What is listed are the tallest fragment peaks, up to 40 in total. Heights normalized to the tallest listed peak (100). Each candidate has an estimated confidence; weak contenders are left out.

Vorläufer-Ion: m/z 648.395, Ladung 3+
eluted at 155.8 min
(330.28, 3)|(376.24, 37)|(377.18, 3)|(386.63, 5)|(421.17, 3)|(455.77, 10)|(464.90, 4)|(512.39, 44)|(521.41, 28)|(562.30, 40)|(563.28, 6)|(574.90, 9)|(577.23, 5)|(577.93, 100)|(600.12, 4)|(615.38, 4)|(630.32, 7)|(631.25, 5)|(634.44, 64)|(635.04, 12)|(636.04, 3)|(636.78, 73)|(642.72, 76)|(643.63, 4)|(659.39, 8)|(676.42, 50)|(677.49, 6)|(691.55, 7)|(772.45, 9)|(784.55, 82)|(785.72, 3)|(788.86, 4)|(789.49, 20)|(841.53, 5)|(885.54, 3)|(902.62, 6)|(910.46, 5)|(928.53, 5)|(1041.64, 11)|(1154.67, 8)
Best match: (+229.16)-LQEIQSLLINWK(+229.16)
Conf.: 0.99
Mods: a TMT 6/10/11-plex tag on the N-terminus and a TMT 6/10/11-plex tag on K12 | Chemical formula: C85[13C]8H153N19[15N]2O23 | Calculated monoisotopic mass: 1942.1657 Da | Intensity explained: 82% | Bonds covered: 7 of 11 | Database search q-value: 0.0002 | Organism: Homo sapiens
Peak annotations:
mz,ion
376.24,y1
377.18,y1 iso1
455.77,b6-H2O(2+)
464.90,b6(2+)
512.39,b7-H2O(2+)
521.41,b7(2+)
562.30,y2
563.28,y2 iso1
577.93,b8(2+)
634.44,b9(2+)
642.72,precursor-H2O(3+)
659.39,y3-NH3
676.42,y3
677.49,y3 iso1
691.55,b10(2+)
772.45,y4-NH3
784.55,b11(2+)
789.49,y4
841.53,b5
885.54,y5-NH3
902.62,y5
910.46,b6-H2O
928.53,b6
1041.64,b7
1154.67,b8

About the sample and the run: The sample was taken from Homo sapiens. Conditions of this sample: fraction: 17. enzyme=trypsin. The mass spectrometer used was Orbitrap Fusion Lumos, with CID as the fragmentation method. MS2 resolution: low (0.5 m/z tolerance).